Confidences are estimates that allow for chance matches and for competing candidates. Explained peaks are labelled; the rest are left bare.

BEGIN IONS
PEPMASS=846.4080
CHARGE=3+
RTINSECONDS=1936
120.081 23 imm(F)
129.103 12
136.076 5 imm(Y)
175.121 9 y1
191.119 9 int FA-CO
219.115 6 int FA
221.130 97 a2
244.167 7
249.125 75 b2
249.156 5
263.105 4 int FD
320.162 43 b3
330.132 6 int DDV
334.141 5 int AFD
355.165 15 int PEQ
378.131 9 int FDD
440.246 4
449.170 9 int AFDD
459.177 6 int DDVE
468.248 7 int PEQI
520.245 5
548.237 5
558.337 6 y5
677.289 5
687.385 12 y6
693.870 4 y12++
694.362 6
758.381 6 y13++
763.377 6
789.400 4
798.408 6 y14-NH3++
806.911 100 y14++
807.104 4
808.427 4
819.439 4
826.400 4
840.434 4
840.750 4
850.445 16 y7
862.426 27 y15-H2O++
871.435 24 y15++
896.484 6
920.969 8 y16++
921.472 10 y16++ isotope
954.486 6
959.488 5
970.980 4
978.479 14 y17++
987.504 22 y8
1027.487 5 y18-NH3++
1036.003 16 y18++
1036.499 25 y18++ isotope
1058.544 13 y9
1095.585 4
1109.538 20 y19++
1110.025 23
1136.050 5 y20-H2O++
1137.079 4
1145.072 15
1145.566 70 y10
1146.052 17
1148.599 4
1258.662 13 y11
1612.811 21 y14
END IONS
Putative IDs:
1. TFAFDDVEPEQISAHYENGVLR (high, 99%)
Bonds covered: 17 of 21
From protein: Heat shock hsp20 proteins family profile (DEACI_2834, A0A8S0WZT9)
Position in protein: 108-129
Protein's organism: Acididesulfobacillus acetoxydans

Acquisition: Sample from Acididesulfobacillus acetoxydans. Sample details: strain: DSM 29876; material: cells; medium: anoxic basal medium with glycerol and yeast extract; time: mid-exponential phase; treatment: nitrate as electron acceptor (20 mM nitrate). Proteolysis: trypsin. How were the spectra acquired? On Orbitrap Exploris 480, using HCD.